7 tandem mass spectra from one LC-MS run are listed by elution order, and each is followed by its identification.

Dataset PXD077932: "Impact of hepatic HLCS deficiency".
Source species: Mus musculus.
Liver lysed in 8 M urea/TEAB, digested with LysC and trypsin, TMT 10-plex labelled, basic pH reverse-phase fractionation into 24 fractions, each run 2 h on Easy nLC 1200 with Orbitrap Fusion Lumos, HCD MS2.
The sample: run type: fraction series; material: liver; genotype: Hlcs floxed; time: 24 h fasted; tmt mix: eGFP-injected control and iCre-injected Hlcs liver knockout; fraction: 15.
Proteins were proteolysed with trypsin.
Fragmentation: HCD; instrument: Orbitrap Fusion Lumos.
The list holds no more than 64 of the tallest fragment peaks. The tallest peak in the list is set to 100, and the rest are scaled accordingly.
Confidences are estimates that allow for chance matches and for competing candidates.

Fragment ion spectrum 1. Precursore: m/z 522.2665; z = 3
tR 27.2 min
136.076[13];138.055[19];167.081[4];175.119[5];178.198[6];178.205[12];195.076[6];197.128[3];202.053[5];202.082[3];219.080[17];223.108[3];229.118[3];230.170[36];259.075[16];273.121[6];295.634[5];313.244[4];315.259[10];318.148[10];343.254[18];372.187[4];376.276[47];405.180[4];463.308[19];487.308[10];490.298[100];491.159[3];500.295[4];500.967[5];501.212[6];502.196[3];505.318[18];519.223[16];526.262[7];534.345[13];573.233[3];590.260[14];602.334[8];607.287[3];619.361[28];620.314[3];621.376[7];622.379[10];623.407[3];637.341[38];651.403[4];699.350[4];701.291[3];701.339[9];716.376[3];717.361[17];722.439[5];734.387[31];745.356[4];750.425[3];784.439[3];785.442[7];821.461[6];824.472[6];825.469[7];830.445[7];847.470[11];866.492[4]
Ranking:
  AM[Oxidation]VSNAQLDNEK[TMT6plex] (near certain, 99%)
Assignments: b2 (219.080), intact tag (230.170), int. SNA (273.121), b3 (318.148), int. VSNA (372.187), y1 (376.276), b4 (405.180), y2-18 (487.308), b5-18 (501.212), b5-17 (502.196), y2 (505.318), b5 (519.223), b6-64 (526.262), b6-17 (573.233), b6 (590.260), y3-17 (602.334), y3 (619.361), b7-17 (701.291), y4-18 (716.376), y4-17 (717.361), y4 (734.387), y5-17 (830.445), y5 (847.470)

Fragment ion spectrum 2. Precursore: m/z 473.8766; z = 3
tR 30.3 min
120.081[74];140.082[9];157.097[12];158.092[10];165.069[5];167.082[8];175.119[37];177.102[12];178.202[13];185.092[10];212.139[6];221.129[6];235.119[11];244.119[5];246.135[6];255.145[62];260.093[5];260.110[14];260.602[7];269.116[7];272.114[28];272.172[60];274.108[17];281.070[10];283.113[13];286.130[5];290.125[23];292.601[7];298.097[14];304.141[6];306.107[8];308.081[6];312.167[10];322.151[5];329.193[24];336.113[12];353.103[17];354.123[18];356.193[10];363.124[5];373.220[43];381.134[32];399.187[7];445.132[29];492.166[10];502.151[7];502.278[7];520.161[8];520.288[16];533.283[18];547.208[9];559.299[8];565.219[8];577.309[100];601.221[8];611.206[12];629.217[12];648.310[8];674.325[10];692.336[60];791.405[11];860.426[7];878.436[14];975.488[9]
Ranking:
  M[Oxidation]C[Carbamidomethyl]HPSVDGFTPR (very likely, 95%)
Assignments: Imm-F (120.081), int. PS-28 (157.097), y1-17 (158.092), int. PS-18 (167.082), y1 (175.119), int. PS (185.092), int. HP (235.119), y2-17 (255.145), y2 (272.172), int. C[Carbamidomethyl]H (298.097), int. HPS-18 (304.141), b5-18(2+) (306.107), int. HPS (322.151), y3-17 (356.193), y3 (373.220), b3-64 (381.134), int. PSVD (399.187), b3 (445.132), y4-18 (502.278), y4 (520.288), y5-18 (559.299), b5-64 (565.219), y5 (577.309), a5 (601.221), b5-18 (611.206), b5 (629.217), y6-18 (674.325), y6 (692.336), y7 (791.405), y8-18 (860.426), y8 (878.436), y9 (975.488)

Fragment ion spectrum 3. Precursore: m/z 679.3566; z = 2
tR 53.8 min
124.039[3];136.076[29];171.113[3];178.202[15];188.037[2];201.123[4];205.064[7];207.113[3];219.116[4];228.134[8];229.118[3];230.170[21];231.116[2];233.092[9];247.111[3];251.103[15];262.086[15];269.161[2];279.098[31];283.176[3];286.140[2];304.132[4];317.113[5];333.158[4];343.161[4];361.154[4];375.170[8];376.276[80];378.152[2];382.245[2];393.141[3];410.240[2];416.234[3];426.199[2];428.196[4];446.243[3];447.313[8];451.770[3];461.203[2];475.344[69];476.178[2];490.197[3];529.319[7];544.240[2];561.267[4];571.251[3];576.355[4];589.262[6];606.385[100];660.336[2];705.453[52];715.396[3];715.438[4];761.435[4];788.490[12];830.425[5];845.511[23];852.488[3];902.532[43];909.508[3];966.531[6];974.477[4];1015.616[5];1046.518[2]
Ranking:
  YDLGGM[Oxidation]VMVK[TMT6plex] (near certain, 99%)
Assignments: Imm-Y (136.076), int. LG (171.113), int. DL-28 (201.123), int. GM[Oxidation] (205.064), int. M[Oxidation]V-28 (219.116), int. LGG (228.134), int. DL (229.118), intact tag (230.170), int. VM (231.116), int. M[Oxidation]V (247.111), a2 (251.103), int. GGM[Oxidation] (262.086), b2 (279.098), int. DLG (286.140), int. GM[Oxidation]V (304.132), int. DLGG (343.161), int. GGM[Oxidation]V (361.154), int. LGGM[Oxidation] (375.170), y1 (376.276), int. M[Oxidation]VM (378.152), y2 (475.344), b6-64 (589.262), y3 (606.385), y4 (705.453), y5-64 (788.490), y6-64 (845.511), y5 (852.488), y7-64 (902.532), y6 (909.508), y7 (966.531), y8-64 (1015.616)

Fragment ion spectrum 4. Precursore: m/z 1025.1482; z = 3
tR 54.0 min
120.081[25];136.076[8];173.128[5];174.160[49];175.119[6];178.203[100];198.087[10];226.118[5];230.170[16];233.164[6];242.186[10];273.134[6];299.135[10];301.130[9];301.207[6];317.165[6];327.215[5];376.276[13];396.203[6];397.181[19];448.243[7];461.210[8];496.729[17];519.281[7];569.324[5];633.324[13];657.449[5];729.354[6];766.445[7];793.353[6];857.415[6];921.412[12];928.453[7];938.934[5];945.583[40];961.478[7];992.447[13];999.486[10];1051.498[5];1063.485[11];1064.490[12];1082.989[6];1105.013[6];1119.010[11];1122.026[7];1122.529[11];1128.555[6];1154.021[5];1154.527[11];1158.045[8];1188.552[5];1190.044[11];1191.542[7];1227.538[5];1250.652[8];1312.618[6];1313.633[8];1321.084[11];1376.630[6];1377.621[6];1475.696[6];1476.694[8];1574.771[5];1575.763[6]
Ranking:
  [TMT6plex]-AM[Oxidation]ANC[Carbamidomethyl]QAAQGQYVHTGSSGAAATQSLFT (very likely, 90%)
Assignments: Imm-F (120.081), Imm-Y (136.076), intact tag (230.170), b1 (301.207), b2 (448.243), b3 (519.281), b4-64 (569.324), b4 (633.324), b5-64 (729.354), b5 (793.353), b6-64 (857.415), b6 (921.412), b7-64 (928.453), b15(2+) (938.934), b7 (992.447), b8-64 (999.486), b8 (1063.485), b8 13C (1064.490), b19(2+) (1082.989), b21(2+) (1154.021), b21(2+) 13C (1154.527), b9 (1191.542), b11-64 (1312.618), b11-64 13C (1313.633), b11 (1376.630), b12-64 (1475.696), b12-64 13C (1476.694)

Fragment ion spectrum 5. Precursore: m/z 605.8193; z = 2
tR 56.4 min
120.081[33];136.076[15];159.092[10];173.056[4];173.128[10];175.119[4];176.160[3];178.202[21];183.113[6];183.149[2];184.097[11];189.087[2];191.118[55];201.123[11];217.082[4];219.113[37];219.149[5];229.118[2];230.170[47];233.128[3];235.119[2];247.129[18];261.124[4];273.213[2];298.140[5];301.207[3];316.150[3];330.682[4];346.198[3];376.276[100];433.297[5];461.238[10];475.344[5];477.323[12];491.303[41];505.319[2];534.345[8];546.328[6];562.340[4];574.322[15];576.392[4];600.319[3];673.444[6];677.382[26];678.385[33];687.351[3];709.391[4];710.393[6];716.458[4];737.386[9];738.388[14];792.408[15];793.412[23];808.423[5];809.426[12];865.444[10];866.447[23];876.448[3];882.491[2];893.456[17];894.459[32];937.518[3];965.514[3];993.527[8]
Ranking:
  AFVTDWDK[TMT6plex] (near certain, 99%)
Assignments: Imm-F (120.081), Imm-W (159.092), int. VT-28 (173.128), int. VT-18 (183.113), int. TD-28 (189.087), a2 (191.118), int. VT (201.123), int. TD (217.082), b2 (219.113), intact tag (230.170), int. VTD-18 (298.140), int. VTD (316.150), y1 (376.276), y2 (491.303), y3 (677.382), y4 (792.408), y5 (893.456)

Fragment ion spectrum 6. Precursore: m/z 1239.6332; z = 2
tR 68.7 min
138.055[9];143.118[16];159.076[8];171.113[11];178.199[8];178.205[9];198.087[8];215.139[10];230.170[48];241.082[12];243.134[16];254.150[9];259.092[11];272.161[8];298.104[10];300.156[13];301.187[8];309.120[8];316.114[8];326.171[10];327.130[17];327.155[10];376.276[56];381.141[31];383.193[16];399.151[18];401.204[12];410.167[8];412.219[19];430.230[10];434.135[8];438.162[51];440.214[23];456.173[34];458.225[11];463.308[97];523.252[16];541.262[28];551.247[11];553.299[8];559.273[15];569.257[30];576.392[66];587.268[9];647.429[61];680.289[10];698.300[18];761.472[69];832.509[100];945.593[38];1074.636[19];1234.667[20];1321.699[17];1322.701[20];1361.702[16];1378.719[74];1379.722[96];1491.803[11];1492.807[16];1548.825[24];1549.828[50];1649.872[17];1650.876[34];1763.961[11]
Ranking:
  EEGTGIELTGIGSC[Carbamidomethyl]EIANALSK[TMT6plex] (near certain, 99%)
Assignments: int. GI-28 (143.118), int. GT (159.076), int. GI (171.113), int. LT (215.139), intact tag (230.170), b2-18 (241.082), int. IE (243.134), int. TGI-18 (254.150), b2 (259.092), int. TGI (272.161), b3-18 (298.104), int. GIE (300.156), b3 (316.114), y1 (376.276), b4-18 (399.151), int. TGIE (401.204), int. GSC[Carbamidomethyl]E (434.135), b5-18 (456.173), y2 (463.308), a6 (559.273), b6-18 (569.257), y3 (576.392), b6 (587.268), y4 (647.429), b7-18 (698.300), y5 (761.472), y6 (832.509), y7 (945.593), y8 (1074.636), y9 (1234.667), y10 (1321.699), y10 13C (1322.701), y11-17 (1361.702), y11 (1378.719), y11 13C (1379.722), y12 (1491.803), y12 13C (1492.807), y13 (1548.825), y14 (1649.872)

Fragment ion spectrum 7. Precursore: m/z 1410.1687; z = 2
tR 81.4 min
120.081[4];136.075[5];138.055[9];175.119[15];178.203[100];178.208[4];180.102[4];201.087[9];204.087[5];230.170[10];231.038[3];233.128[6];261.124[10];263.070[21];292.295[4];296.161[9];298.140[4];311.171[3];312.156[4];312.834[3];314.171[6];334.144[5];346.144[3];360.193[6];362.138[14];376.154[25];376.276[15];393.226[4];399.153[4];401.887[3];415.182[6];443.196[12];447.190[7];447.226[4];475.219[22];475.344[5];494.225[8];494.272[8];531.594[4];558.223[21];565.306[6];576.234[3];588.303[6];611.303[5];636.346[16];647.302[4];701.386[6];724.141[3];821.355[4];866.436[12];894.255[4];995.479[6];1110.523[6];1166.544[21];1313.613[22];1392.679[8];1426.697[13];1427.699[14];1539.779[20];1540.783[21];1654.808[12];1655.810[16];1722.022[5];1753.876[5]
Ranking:
  EALM[Oxidation]DVMPYVDILFGNETEAATFAR (near certain, 99%)
Assignments: Imm-F (120.081), Imm-Y (136.075), y1 (175.119), b2 (201.087), b3-18 (296.161), b3 (314.171), int. DVM (346.144), int. PYV (360.193), int. M[Oxidation]DV (362.138), int. LM[Oxidation]D (376.154), y3 (393.226), b4-18 (443.196), int. ALM[Oxidation]D (447.190), int. LM[Oxidation]DV (475.219), y4 (494.272), b5-18 (558.223), y5 (565.306), b5 (576.234), int. PYVDI (588.303), b6-64 (611.303), y6 (636.346), int. PYVDIL (701.386), y8 (866.436), y9 (995.479), y11 (1166.544), y12 (1313.613), y13 (1426.697), y13 13C (1427.699), y14 (1539.779), y14 13C (1540.783), y15 (1654.808), y15 13C (1655.810), y16 (1753.876)